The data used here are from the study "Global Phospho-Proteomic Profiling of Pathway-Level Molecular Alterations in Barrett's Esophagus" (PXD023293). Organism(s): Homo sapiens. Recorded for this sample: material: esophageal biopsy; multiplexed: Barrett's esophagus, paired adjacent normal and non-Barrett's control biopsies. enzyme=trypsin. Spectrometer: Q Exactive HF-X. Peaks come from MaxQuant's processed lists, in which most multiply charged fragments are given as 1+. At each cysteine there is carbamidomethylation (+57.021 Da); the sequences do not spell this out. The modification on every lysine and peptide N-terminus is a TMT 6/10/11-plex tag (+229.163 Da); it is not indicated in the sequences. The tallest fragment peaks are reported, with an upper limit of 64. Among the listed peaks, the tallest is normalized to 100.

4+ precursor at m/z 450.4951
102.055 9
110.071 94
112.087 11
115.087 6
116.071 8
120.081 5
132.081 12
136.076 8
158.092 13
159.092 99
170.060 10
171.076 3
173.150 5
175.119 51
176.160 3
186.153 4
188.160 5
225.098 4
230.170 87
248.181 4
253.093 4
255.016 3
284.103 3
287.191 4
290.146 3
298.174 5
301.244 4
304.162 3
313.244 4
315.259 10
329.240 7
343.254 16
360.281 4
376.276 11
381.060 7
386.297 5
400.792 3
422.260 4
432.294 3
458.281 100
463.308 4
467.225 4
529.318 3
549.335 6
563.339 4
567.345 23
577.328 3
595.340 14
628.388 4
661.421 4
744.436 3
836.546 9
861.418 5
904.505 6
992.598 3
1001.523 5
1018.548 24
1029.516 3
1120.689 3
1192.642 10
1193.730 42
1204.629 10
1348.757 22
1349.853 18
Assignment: IDHWNNEKER
Reliability: firm
Close rivals: nothing close
Calculated mass: 1797.9528 Da | Error: -0.8 ppm | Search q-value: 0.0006 | Protein: Tumor protein p63-regulated gene 1 protein (TPRG1, Q6ZUI0) | Location: 102-111 | Species: Homo sapiens
Fragment assignments: 175.12: y1, 304.16: y2, 661.42: y3, 904.51: y5, 1018.55: y6, 1204.63: y7, 343.25: b1, 458.28: b2, 595.34: b3, 298.17: b3²⁺, 158.09: y1-NH3, 1001.52: y6-NH3, 577.33: b3-H2O, 315.26: a1, 567.35: a3, 225.10: int. DH-CO, 253.09: int. DH, 102.06: imm E, 110.07: imm H, 112.09: imm R-NH3, 159.09: imm W, 230.17: intact tag